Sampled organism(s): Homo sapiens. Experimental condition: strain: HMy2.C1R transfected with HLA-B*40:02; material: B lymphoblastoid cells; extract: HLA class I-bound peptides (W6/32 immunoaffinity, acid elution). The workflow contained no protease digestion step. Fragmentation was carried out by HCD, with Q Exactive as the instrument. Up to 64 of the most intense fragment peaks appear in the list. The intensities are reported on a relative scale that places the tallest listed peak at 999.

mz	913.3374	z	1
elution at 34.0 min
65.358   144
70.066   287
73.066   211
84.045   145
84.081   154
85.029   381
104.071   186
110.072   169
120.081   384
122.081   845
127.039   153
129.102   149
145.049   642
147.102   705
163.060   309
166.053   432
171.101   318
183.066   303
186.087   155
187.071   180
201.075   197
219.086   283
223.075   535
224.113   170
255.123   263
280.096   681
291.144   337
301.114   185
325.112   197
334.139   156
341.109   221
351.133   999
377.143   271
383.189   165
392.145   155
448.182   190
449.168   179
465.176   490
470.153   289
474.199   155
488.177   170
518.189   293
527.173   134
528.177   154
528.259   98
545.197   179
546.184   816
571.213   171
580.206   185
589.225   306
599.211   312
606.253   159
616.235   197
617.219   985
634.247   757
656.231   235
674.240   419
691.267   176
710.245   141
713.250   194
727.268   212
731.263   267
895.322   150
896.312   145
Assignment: GEFDNAGGM[Oxidation] - 0.99
PTMs: oxidation on M9
Molecular formula: C36H52N10O16S
Calculated mass: 912.3283 Da
Bonds covered: 7 of 8
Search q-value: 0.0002
Protein match: Serine/threonine-protein phosphatase PP1-beta catalytic subunit (PPP1CB, P62140)
Observed mass: 912.330 Da
Order not fixed by the main ion series: G1-E2
Fragment assignments:
65.358   144 <unassigned>
70.066   287 <unassigned>
73.066   211 <unassigned>
84.045   145 <immonium E-H2O>
84.081   154 <unassigned>
85.029   381 <unassigned>
104.071   186 <unassigned>
110.072   169 <unassigned>
120.081   384 <immonium F>
122.081   845 <unassigned>
127.039   153 <unassigned>
129.102   149 <unassigned>
145.049   642 <unassigned>
147.102   705 <unassigned>
163.060   309 <unassigned>
166.053   432 <y1>
171.101   318 <unassigned>
183.066   303 <unassigned>
186.087   155 <int(NA)>
187.071   180 <b2>
201.075   197 <unassigned>
219.086   283 <unassigned>
223.075   535 <y2>
224.113   170 <unassigned>
255.123   263 <unassigned>
280.096   681 <y3>
291.144   337 <unassigned>
301.114   185 <int(DNA)>
325.112   197 <unassigned>
334.139   156 <b3>
341.109   221 <unassigned>
351.133   999 <y4>
377.143   271 <int(FDN)>
383.189   165 <unassigned>
392.145   155 <int(EFD)>
448.182   190 <int(FDNA)>
449.168   179 <b4>
465.176   490 <y5>
470.153   289 <unassigned>
474.199   155 <unassigned>
488.177   170 <unassigned>
518.189   293 <unassigned>
527.173   134 <unassigned>
528.177   154 <unassigned>
528.259   98 <unassigned>
545.197   179 <b5-H2O>
546.184   816 <b5-NH3>
571.213   171 <unassigned>
580.206   185 <y6>
589.225   306 <unassigned>
599.211   312 <unassigned>
606.253   159 <a6>
616.235   197 <b6-H2O>
617.219   985 <b6-NH3>
634.247   757 <b6>
656.231   235 <unassigned>
674.240   419 <b7-NH3>
691.267   176 <b7>
710.245   141 <y7-NH3>
713.250   194 <unassigned>
727.268   212 <y7>
731.263   267 <b8-NH3>
895.322   150 <precursor-H2O>
896.312   145 <precursor-NH3>